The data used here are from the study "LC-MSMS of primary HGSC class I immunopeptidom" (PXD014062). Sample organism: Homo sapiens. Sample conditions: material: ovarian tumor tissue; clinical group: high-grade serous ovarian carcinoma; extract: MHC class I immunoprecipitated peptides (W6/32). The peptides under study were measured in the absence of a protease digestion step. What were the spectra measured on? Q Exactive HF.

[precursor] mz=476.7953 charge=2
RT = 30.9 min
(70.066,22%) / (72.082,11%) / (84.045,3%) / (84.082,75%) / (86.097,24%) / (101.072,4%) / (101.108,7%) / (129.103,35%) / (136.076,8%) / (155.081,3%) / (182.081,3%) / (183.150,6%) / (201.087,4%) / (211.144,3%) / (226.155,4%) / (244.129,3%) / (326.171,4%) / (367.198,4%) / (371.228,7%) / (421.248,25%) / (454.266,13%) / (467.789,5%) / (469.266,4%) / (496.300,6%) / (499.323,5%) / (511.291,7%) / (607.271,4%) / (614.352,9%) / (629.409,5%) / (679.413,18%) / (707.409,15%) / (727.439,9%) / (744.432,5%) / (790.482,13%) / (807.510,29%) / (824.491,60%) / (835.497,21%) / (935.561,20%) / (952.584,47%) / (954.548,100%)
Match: KPIDKGPVV (confidence 98%)
Modified residues: none
Formula: C44H77N11O12
Calculated monoisotopic mass: 951.5753 Da
Precursor mass error: +0.8 ppm
Share of listed intensity explained: 55%
Source protein: V-type proton ATPase subunit B, kidney isoform (ATP6V1B1, P15313)
Protein positions: 131-139
Protein's organism: Homo sapiens
Order not shown by the fragments: G6-V8
Ions assigned: 371.23 y4 | 499.32 y5 | 614.35 y6 | 727.44 y7 | 824.49 y8 | 226.16 b2 | 454.27 b4 | 835.50 b8 | 101.11 a1 | 807.51 a8 | 467.79 precursor-H2O²⁺ | 952.58 precursor | 326.17 PID internal | 511.29 PIDKG internal | 70.07 Imm-P | 72.08 Imm-V | 84.08 Imm-K-NH3 | 86.10 Imm-L/I